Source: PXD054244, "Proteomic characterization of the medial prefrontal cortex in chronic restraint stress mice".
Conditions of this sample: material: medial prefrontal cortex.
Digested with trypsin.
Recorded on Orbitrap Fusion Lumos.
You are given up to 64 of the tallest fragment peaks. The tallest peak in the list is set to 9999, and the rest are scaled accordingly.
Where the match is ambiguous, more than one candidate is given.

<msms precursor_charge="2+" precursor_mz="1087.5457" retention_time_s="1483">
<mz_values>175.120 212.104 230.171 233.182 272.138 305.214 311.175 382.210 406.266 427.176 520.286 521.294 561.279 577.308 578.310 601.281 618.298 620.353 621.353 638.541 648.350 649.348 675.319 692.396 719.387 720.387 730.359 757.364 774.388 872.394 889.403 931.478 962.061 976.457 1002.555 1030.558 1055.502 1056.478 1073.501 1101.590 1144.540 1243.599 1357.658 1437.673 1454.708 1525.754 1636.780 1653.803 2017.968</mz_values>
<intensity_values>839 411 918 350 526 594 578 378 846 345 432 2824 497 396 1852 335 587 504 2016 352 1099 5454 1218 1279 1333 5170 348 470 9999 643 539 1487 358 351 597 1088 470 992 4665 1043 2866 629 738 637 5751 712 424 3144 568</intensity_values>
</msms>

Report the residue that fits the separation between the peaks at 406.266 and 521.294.
That is a gap of 115.028, so it matches aspartate (D) (residue mass 115.027).

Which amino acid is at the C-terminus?
R = arginine.

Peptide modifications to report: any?
Yes. Mods: a TMTpro tag on the N-terminus.

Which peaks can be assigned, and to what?
175.120: y1, 561.279: y6, 618.298: y7, 675.319: y8, 774.388: y9, 889.403: y10, 976.457: y11, 1073.501: y12, 1144.540: y13, 1243.599: y14, 1357.658: y15, 1454.708: y16, 1525.754: y17, 1653.803: y19, 406.266: b1, 521.294: b2, 578.310: b3, 649.348: b4, 720.387: b5, 931.478: b7, 1030.558: b8, 1101.590: b9, 272.138: y2-NH3, 757.364: y9-NH3, 872.394: y10-NH3, 1055.502: y12-H2O, 1056.478: y12-NH3, 1437.673: y16-NH3, 1636.780: y19-NH3, 621.353: a4, 692.396: a5, 1002.555: a8, 212.104: int. PN, 311.175: int. PNV, 382.210: int. APNV, 305.214: whole tag

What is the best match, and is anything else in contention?
(+304.21)-TDGAAPNVAPSDVGGGGGTNR
Assignment confidence: almost certain
Other possibilities: none

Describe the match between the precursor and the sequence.
A theoretical m/z of 1087.5415 puts the error at +3.9 ppm.

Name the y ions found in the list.
y1, y6, y7, y8, y9, y10, y11, y12, y13, y14, y15, y16, y17 and y19.

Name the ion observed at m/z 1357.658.
The peak at m/z 1357.658 is the ion y15, which here means the last 15 residues (NVAPSDVGGGGGTNR), charge 1+.

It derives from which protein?
Contactin-1 (Cntn1, P12960), residues 703 to 723.